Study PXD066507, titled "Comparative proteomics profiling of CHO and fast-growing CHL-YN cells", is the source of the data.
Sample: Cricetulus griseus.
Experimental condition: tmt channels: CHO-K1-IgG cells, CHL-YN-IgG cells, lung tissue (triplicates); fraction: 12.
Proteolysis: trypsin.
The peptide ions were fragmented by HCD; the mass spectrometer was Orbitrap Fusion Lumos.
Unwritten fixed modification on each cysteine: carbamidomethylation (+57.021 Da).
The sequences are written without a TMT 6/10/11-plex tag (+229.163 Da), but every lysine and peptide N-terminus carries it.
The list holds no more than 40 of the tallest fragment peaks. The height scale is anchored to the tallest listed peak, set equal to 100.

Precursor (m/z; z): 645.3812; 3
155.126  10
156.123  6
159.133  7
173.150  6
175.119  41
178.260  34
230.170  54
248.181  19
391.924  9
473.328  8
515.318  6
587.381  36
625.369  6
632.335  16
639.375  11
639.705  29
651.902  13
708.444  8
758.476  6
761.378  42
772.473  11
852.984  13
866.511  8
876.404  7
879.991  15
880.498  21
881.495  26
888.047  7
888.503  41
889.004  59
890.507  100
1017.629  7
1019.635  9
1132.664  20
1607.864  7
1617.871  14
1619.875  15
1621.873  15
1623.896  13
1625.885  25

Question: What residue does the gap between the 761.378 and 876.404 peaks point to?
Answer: The step is 115.026; aspartate (D) has residue mass 115.027 and matches it.

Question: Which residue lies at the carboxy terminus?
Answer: Arginine [R].

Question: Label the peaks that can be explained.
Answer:
175.12,y1 +R
632.34,y5
761.38,y6 +E
876.40,y7 +D
587.38,b4(2+)
651.90,b5(2+) +E
708.44,b6(2+) +L
772.47,b7(2+) +Q
639.38,precursor-H2O(3+)
639.71,precursor-NH3(3+)
230.17,whole tag

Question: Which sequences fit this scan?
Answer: NKKDELQSER
Probability: 0.99

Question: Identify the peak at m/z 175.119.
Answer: m/z 175.119, ion y1, the last residue (R), charge 1+.

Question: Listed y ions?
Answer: y1, y5, y6 and y7.

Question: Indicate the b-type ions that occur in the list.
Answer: b4, b5, b6 and b7.